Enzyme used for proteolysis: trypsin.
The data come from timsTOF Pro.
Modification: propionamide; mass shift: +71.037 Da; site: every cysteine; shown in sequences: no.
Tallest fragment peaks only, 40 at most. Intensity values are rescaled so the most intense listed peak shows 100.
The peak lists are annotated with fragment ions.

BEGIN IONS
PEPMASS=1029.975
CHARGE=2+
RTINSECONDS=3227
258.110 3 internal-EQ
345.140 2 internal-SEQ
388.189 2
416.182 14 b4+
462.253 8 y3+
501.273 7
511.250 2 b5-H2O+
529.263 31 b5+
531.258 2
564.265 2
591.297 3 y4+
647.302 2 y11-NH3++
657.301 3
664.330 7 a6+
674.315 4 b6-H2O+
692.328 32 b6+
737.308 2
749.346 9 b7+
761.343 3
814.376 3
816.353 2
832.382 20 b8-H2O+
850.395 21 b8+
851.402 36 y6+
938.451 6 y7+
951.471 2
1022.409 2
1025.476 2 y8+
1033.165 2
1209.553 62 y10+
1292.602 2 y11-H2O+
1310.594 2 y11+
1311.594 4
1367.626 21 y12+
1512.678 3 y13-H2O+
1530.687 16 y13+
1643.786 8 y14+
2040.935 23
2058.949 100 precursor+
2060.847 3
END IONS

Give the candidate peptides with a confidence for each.
ASEQIYGTPSSSPYECLR
Reliability: 0.99

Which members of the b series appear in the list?
b4, b5, b6, b7 and b8.